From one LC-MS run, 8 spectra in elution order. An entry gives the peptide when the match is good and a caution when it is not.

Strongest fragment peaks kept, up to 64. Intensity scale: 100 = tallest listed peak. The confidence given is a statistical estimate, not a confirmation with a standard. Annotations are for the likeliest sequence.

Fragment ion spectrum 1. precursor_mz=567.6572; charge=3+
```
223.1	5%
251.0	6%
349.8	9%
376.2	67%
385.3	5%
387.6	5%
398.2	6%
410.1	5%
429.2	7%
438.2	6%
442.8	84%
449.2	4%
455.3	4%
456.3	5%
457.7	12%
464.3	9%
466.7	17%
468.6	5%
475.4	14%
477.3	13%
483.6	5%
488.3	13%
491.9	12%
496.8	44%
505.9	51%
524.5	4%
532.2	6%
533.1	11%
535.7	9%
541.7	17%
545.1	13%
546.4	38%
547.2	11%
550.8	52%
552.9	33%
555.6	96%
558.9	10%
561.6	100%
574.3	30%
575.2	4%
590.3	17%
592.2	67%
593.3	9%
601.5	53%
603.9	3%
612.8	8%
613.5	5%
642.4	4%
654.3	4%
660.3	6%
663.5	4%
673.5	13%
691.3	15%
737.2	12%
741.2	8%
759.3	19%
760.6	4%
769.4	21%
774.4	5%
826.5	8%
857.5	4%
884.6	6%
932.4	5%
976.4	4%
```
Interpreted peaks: 376.2 is y1, 477.3 is y2, 592.2 is y3, 774.4 is y5, 438.2 is y6++, 466.7 is y7++, 550.8 is y9++, 488.3 is b3, 601.5 is b4, 349.8 is b5++, 769.4 is b6, 385.3 is b6++, 826.5 is b7, 464.3 is b8++, 505.9 is b9++, 555.6 is b10++, 612.8 is b11++, 663.5 is b12++, 673.5 is y4-H2O, 857.5 is y6-H2O, 457.7 is y7-H2O++, 455.3 is b8-H2O++, 496.8 is b9-H2O++, 546.4 is b10-H2O++, 603.9 is b11-H2O++, 561.6 is precursor-H2O+++, 593.3 is y3 M+1
Peptide call: [+229.1629]-SGNIPAGTT[-18.0106]VDTK[+229.1629]
Assignment confidence: 75%
Next best: [+229.1629]-SGNIPAGT[-18.0106]TVDTK[+229.1629], probability 10%

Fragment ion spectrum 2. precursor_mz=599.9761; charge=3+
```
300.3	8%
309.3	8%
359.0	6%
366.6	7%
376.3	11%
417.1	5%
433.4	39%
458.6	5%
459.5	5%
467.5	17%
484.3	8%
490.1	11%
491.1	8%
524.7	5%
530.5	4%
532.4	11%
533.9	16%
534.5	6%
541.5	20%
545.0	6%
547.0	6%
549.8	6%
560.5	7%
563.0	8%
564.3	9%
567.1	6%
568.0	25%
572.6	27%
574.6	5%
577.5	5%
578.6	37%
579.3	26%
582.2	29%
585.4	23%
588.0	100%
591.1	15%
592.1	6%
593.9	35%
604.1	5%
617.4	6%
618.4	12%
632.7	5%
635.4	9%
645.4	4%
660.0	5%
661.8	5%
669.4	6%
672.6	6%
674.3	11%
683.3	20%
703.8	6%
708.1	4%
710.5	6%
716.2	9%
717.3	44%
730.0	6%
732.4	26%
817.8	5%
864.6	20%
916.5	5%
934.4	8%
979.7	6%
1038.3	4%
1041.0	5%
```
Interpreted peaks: 376.3 is y1, 433.4 is y2, 534.5 is y3, 635.4 is y4, 732.4 is y5, 934.4 is y7, 467.5 is y7++, 541.5 is y8++, 591.1 is y9++, 618.4 is b4, 717.3 is b5, 864.6 is b6, 490.1 is b7++, 533.9 is b8++, 683.3 is b11++, 532.4 is y8-H2O++, 674.3 is b11-H2O++, 593.9 is precursor-H2O+++
Peptide call: [+229.1629]-SMVAVM[+15.9949]DSD[-18.0106]TTGK[+229.1629]
Assignment confidence: 65%
Next best: [+229.1629]-SMVAVM[+15.9949]DSDT[-18.0106]TGK[+229.1629], probability 10%; [+229.1629]-SMVAVM[+15.9949]DS[-18.0106]DTTGK[+229.1629], probability 10%; something else, probability 15%

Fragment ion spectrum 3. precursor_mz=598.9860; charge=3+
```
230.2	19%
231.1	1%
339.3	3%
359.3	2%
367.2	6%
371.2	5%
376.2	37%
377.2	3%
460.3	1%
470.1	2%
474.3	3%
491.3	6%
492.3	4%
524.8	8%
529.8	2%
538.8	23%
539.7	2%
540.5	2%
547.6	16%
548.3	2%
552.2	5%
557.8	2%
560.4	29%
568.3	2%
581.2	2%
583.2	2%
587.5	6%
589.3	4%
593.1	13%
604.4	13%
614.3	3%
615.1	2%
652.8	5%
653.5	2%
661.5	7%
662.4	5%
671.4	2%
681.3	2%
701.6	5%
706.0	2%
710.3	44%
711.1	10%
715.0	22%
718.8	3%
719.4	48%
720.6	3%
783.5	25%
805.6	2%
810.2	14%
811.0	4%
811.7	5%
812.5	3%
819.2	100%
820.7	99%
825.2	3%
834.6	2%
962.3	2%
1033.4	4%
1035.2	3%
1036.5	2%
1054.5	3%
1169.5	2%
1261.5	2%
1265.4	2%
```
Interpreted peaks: 376.2 is y1, 491.3 is y2, 604.4 is y3, 719.4 is y4, 557.8 is y7++, 614.3 is y8++, 671.4 is y9++, 715.0 is y10++, 367.2 is b1, 568.3 is b3, 681.3 is b4, 812.5 is b5, 538.8 is b7++, 652.8 is b9++, 710.3 is b10++, 474.3 is y2-NH3, 339.3 is a1, 593.1 is precursor-H2O+++, 377.2 is y1 M+1, 720.6 is y4 M+1
Peptide call: [+229.1629]-HSNLMLEDLDK[+229.1629] and a sodium ion in place of a proton (+21.982 Da), position not fixed by the fragments
Assignment confidence: 90%

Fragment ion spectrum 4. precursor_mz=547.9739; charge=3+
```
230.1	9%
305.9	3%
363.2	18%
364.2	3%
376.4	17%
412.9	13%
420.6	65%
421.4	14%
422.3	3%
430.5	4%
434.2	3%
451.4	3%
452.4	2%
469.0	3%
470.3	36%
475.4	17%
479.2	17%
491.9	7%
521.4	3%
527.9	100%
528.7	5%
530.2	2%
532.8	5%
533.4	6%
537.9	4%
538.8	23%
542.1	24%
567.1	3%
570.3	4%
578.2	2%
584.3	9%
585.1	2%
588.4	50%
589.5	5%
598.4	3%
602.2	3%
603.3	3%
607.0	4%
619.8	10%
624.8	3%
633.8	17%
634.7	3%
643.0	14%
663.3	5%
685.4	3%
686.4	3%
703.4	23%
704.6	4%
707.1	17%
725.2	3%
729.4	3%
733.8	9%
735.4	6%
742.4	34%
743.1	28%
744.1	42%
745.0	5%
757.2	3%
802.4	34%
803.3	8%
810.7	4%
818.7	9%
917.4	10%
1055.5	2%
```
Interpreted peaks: none
Peptide call: not identified

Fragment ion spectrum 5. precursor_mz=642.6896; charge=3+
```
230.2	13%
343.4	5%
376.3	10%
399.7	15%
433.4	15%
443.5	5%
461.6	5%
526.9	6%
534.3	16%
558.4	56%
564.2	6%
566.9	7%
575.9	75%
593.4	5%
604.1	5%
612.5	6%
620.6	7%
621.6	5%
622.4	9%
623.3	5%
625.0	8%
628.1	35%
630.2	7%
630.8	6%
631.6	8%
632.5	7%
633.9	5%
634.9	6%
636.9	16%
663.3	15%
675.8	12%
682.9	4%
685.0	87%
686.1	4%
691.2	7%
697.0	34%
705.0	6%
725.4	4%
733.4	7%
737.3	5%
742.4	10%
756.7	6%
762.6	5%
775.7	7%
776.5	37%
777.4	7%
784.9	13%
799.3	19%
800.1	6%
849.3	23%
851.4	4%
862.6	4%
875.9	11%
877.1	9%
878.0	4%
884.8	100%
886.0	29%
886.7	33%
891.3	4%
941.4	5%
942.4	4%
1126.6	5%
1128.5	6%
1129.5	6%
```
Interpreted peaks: 376.3 is y1, 433.4 is y2, 534.3 is y3, 399.7 is y5++, 685.0 is y10++, 742.4 is y11++, 799.3 is y12++, 558.4 is b3, 1128.5 is b8, 697.0 is b10++, 675.8 is y10-H2O++, 636.9 is precursor-H2O+++
Peptide call: [+229.1629]-VNDTIQIDLETGK[+229.1629] with a sodium ion in place of a proton (+21.982 Da); the site is not settled
Assignment confidence: 90%

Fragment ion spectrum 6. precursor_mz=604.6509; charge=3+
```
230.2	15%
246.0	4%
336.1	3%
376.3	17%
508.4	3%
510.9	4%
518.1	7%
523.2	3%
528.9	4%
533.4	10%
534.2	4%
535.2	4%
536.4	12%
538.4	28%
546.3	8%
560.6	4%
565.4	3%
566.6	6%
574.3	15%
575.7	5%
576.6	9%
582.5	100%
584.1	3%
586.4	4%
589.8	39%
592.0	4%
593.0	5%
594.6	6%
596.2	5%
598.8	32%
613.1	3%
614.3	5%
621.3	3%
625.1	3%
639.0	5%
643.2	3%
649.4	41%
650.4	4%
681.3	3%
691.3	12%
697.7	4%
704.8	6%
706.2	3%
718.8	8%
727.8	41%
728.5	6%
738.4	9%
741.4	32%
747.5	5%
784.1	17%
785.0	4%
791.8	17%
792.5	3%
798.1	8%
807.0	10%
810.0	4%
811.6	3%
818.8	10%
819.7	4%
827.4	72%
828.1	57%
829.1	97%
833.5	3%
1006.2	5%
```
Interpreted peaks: 376.3 is y1, 536.4 is y2, 649.4 is y3, 741.4 is y10++, 565.4 is b3, 582.5 is b8++, 639.0 is b9++, 718.8 is b10++, 598.8 is precursor-H2O+++, 650.4 is y3 M+1
Peptide call: [+229.1629]-TSFVNFTDIC[+57.0215]K[+229.1629] plus a sodium ion in place of a proton (+21.982 Da), site not determined
Assignment confidence: 40%
Next best: something else, probability 60%

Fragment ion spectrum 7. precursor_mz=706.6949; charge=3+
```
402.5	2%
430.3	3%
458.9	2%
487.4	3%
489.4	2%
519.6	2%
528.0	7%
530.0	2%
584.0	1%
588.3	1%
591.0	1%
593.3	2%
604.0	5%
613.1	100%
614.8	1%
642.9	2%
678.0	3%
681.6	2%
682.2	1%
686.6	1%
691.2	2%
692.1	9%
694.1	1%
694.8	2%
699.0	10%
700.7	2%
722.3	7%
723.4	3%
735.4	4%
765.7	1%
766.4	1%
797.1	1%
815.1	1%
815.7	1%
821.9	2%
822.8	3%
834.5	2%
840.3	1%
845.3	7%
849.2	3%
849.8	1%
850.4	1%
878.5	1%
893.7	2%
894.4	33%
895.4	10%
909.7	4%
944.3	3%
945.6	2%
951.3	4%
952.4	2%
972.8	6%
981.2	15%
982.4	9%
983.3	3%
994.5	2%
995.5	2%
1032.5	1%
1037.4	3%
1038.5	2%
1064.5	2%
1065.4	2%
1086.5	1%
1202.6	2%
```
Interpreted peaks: none
Peptide call: no peptide assigned

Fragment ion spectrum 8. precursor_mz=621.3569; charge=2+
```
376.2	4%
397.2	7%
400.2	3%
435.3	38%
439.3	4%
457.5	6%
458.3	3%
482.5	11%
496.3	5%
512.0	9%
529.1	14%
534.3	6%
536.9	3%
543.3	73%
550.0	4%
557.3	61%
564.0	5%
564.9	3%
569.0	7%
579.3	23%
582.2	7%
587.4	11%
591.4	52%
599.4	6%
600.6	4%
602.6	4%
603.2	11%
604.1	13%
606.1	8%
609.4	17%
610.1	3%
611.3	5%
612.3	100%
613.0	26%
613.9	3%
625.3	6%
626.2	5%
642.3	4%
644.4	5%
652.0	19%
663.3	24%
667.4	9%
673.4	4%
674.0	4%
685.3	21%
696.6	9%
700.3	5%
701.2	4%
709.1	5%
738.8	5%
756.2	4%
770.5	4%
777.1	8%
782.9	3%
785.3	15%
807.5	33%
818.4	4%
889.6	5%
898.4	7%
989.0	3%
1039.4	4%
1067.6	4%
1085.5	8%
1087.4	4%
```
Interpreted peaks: 435.3 is y3, 685.3 is y5, 557.3 is b3, 807.5 is b5, 1067.6 is b7, 667.4 is y5-H2O, 612.3 is precursor-H2O++
Peptide call: [+229.1629]-VLDLDLFR with a sodium ion in place of a proton (+21.982 Da) (unlocalised)
Assignment confidence: 85%
Next best: something else, probability 15%

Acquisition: Species listed for the study: Homo sapiens and Mus musculus. Sample conditions: material: sorted blood reticulocytes; method: TMT multiplexed, SPS-MS3 with FAIMS; fraction: BPRP fraction 02. The proteins underwent trypsin digestion. Spectra were acquired by CID fragmentation. Fragment masses are of low resolution, good to about 0.5 m/z.